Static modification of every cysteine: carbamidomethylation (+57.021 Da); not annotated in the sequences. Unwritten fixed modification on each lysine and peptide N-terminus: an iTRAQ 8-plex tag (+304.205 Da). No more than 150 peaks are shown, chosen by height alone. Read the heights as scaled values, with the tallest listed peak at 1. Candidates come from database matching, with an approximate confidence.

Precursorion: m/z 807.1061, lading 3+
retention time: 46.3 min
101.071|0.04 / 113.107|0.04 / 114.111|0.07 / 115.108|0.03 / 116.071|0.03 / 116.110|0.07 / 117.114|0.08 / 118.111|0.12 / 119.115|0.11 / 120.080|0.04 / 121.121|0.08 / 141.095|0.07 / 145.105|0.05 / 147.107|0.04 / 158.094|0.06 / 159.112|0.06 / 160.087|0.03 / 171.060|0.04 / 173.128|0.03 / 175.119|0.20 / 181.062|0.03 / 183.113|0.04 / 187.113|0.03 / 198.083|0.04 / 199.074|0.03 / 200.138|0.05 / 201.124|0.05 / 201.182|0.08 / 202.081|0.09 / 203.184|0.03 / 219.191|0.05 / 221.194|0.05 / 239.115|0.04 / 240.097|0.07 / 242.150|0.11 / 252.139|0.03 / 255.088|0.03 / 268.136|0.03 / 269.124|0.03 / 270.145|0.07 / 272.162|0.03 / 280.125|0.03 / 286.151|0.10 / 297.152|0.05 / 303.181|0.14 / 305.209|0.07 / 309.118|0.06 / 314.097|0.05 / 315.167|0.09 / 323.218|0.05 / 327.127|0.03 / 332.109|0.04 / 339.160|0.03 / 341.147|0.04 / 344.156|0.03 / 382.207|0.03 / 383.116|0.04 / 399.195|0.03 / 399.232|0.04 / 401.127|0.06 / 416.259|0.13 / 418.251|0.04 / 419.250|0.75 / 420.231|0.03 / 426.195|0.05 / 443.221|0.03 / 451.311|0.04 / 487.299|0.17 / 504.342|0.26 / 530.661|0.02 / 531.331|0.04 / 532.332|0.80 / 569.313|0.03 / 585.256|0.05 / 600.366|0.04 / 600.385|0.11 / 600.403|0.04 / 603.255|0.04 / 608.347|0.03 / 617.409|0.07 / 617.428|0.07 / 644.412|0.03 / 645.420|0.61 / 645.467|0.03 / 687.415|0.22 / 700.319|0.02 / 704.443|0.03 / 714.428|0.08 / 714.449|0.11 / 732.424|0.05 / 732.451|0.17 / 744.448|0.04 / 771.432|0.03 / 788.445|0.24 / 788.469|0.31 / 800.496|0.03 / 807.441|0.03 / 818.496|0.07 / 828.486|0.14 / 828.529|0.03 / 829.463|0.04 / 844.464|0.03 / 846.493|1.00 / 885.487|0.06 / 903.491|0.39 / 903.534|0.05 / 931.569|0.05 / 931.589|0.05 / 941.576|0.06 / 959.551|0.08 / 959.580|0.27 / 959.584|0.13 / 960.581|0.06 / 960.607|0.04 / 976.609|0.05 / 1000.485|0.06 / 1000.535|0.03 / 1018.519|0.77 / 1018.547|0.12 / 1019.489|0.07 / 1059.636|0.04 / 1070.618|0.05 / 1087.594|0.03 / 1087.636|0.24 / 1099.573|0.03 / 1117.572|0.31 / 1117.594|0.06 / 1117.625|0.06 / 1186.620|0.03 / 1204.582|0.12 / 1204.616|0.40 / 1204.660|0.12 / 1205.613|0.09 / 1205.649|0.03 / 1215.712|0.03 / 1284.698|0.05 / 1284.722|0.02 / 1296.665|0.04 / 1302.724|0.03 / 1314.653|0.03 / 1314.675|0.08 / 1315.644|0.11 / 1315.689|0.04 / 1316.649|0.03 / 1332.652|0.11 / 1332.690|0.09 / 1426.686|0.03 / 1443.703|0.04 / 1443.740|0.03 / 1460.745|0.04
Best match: NLISNLQQSVDDTSLAIQR
Posterior probability: 99%
Lower-ranked matches: none
Calculated monoisotopic mass: 2418.3021 Da
Precursor mass error: -2.3 ppm
Bond coverage: 18 of 18
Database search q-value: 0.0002
Protein match: Collectin-12 (Colec12, Q8K4Q8)
Location: 218-236
Protein's organism: Mus musculus
Residues the ladder does not order: none
Peak labels:
175.119	y1
303.181	y2
416.259	y3
487.299	y4
600.385	y5
687.415	y6
788.469	y7
903.491	y8
1018.519	y9
1117.594	y10
1204.616	y11
1332.690	y12
1460.745	y13
419.250	b1
532.332	b2
645.420	b3
732.451	b4
846.493	b5
959.584	b6
1087.636	b7
1215.712	b8
1302.724	b9
158.094	y1-NH3
286.151	y2-NH3
399.232	y3-NH3
771.432	y7-NH3
885.487	y8-H2O
1099.573	y10-H2O
1186.620	y11-H2O
1314.675	y12-H2O
1315.644	y12-NH3
1443.703	y13-NH3
714.449	b4-H2O
828.486	b5-H2O
829.463	b5-NH3
941.576	b6-H2O
1070.618	b7-NH3
1284.698	b9-H2O
504.342	a2
617.428	a3
931.589	a6
173.128	int. IS-CO
183.113	int. IS-H2O
201.124	int. IS
202.081	int. SN
242.150	int. LQ
272.162	int. SLA
314.097	int. DDT-H2O
315.167	int. ISN
332.109	int. DDT
344.156	int. QQS
101.071	imm Q
113.107	reporter ion
114.111	reporter ion
115.108	reporter ion
116.110	reporter ion
117.114	reporter ion
118.111	reporter ion
119.115	reporter ion
121.121	reporter ion
960.581	b6 iso1
1205.613	y11 iso1
1315.689	y12-H2O iso1
1316.649	y12-NH3 iso1

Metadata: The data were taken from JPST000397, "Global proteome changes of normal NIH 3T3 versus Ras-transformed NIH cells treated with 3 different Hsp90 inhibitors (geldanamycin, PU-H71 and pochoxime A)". The sample comes from Mus musculus. The sample: material: cultured fibroblast cells; time: 24 h treatment; medium: DMEM with 10% fetal bovine serum; mixed in run: normal NIH-3T3 and Ras-transformed NIH-3T3 cells treated with vehicle (DMSO), geldanamycin, PU-H71 or pochoxime A. Protease: trypsin. Source instrument: TripleTOF 5600.